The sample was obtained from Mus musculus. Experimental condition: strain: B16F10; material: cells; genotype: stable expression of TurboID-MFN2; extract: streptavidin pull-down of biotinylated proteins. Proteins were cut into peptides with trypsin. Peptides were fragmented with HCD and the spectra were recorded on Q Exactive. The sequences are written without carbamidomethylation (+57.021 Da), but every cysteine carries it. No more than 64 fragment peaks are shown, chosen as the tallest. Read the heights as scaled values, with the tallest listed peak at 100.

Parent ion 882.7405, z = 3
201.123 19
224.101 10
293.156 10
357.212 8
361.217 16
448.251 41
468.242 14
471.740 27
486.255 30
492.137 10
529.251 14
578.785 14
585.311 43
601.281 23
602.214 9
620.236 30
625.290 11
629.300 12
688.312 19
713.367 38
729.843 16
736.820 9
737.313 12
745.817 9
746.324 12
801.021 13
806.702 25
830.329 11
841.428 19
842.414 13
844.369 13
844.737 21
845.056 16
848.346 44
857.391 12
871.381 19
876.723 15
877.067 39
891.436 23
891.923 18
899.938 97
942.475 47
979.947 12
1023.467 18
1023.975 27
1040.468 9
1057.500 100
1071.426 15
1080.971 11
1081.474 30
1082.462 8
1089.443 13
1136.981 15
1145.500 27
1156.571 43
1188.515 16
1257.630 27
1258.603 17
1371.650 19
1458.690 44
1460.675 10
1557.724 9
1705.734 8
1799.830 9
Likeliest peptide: DLKEDSCPGSVSNTVDTQQHSSVR (99%)
Mods: only the fixed ones; Molecular formula: C105H172N34O44S; Monoisotopic mass: 2645.1987 Da; Mass error: +0.4 ppm; Intensity explained: 82%; Cleavages seen: 18 of 23; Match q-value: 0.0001; Neutral mass: 2645.200 Da; Residues whose order the peaks leave open: D1-L2, P8-S10, S22-R24
Ion assignments:
201.123 19 a2
224.101 10 ?
293.156 10 y5 2+
357.212 8 b3
361.217 16 y3
448.251 41 y4
468.242 14 b4-H2O
471.740 27 y8 2+
486.255 30 b4
492.137 10 int EDSC
529.251 14 y9 2+
578.785 14 y10 2+
585.311 43 y5
601.281 23 b5
602.214 9 ?
620.236 30 ?
625.290 11 ?
629.300 12 y11 2+
688.312 19 b6
713.367 38 y6
729.843 16 y13 2+
736.820 9 b14-H2O 2+
737.313 12 b14-NH3 2+
745.817 9 b14 2+
746.324 12 b14 2+ M+1
801.021 13 ?
806.702 25 y22 3+
830.329 11 b7-H2O
841.428 19 y7
842.414 13 y16-H2O 2+
844.369 13 b16-NH3 2+
844.737 21 ?
845.056 16 ?
848.346 44 b7
857.391 12 ?
871.381 19 ?
876.723 15 precursor-H2O 3+
877.067 39 precursor-NH3 3+
891.436 23 y17-NH3 2+
891.923 18 ?
899.938 97 y17 2+
942.475 47 y8
979.947 12 y18 2+
1023.467 18 y19 2+
1023.975 27 y19 2+ M+1
1040.468 9 y9-NH3
1057.500 100 y9
1071.426 15 b10-H2O
1080.971 11 y20 2+
1081.474 30 ?
1082.462 8 ?
1089.443 13 b10
1136.981 15 y21-NH3 2+
1145.500 27 y21 2+
1156.571 43 y10
1188.515 16 b11
1257.630 27 y11
1258.603 17 ?
1371.650 19 y12
1458.690 44 y13
1460.675 10 ?
1557.724 9 ?
1705.734 8 ?
1799.830 9 ?